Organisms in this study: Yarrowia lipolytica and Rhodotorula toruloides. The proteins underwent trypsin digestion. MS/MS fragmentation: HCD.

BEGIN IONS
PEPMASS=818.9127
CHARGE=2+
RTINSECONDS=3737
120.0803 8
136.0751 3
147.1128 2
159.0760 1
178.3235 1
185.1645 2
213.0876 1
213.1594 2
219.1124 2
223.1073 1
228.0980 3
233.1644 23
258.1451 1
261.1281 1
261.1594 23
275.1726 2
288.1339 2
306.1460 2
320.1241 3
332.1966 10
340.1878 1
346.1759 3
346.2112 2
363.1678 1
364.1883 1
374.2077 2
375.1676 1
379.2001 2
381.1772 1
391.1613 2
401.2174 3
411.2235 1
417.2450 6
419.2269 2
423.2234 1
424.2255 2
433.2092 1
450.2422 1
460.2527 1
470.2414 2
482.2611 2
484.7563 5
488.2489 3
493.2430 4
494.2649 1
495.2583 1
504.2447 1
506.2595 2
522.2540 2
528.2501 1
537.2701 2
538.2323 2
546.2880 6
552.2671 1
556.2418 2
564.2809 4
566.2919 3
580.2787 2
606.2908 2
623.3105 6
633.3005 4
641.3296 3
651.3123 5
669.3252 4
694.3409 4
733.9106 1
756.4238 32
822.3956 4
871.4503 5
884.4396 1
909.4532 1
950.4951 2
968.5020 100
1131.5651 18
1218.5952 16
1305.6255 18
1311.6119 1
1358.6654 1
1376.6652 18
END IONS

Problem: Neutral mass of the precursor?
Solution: 1635.811 Da, from (m/z − 1.00728) × 2.

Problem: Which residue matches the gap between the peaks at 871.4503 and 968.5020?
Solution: They sit 97.0517 apart, and that matches proline (P) (residue mass 97.0528).

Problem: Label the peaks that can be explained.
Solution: y9 at 968.5020; y7 at 756.4238; b2 at 261.1594; a2 at 233.1644; y10 at 1131.5651; y12 at 1305.6255; y13 at 1376.6652; y11 at 1218.5952; b3 at 332.1966; imm(F) at 120.0803; y5 at 546.2880; y4 at 417.2450; y9++ at 484.7563; b6-H2O at 651.3123; y8 at 871.4503; b6 at 669.3252; a6 at 641.3296; imm(Y) at 136.0751; b4-H2O at 401.2174; b5-H2O at 488.2489; y10++ at 566.2919; b4 at 419.2269; y9-H2O at 950.4951; int(FAS) at 306.1460; y1 at 147.1128; int(FAS-H2O) at 288.1339; int(FA) at 219.1124; y3 at 346.2112; y2 at 275.1726; b5 at 506.2595; int(PIEAA) at 482.2611; int(PDPIE) at 552.2671; int(PIEA) at 411.2235; int(PD) at 213.0876; int(AS) at 159.0760; int(PDPI) at 423.2234; y13-H2O at 1358.6654; y2-NH3 at 258.1451; int(PIE) at 340.1878

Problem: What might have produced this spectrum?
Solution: LFASSYPDPIEAAQK
Assignment confidence: confident

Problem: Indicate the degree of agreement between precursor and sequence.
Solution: The calculated m/z equals 818.9145; accordingly, the error equals -2.2 ppm.

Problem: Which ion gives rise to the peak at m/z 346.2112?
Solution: For m/z 346.2112, the assignment is y3: the last 3 residues (AQK), charge 1+.